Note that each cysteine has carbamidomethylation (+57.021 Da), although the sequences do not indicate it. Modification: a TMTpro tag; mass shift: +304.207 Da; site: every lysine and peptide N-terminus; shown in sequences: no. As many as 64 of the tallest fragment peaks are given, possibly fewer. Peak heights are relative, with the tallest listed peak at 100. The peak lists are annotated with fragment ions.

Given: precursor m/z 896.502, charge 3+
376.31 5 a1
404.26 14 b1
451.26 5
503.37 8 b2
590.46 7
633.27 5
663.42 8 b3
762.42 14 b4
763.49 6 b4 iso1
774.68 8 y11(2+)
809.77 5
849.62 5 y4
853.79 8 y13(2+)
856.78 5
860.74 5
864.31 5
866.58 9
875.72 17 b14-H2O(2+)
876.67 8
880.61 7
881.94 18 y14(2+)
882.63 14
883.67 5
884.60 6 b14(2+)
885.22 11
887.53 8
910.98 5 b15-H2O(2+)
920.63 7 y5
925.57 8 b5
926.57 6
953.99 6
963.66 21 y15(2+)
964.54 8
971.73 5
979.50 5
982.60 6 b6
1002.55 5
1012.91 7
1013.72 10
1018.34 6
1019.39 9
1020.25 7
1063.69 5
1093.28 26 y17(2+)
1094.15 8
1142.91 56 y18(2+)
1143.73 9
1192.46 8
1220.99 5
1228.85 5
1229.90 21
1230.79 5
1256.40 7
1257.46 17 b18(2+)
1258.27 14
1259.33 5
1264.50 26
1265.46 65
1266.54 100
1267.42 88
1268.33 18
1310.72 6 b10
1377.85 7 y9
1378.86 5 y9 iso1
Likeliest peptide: VVCVYGGTGISEQIAELKR, very high
Molecular formula: C106[13C]14H201N27[15N]4O35S
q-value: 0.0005
Protein match: Probable ATP-dependent RNA helicase DDX46 (DDX46, Q7L014)
Measured neutral mass: 2686.484 Da
Order taken from the database: G7-T8, G9-I10, S11-I14, E16-K18

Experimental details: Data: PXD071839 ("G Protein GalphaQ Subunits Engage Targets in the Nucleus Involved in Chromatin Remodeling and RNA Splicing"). The sample under study is from Homo sapiens. Experimental condition: strain: HEK293A; material: cells; extract: streptavidin pulldown of biotinylated proteins; multiplexed conditions: Galphaq(Q209L)-TurboID, Galphaq(wild type)-TurboID, TurboID-CaaX control. Peptides were generated by digestion with trypsin. The fragmentation method was CID, and the measurements were made on Orbitrap Fusion. Fragments were measured at unit resolution, so match them within 0.5 m/z.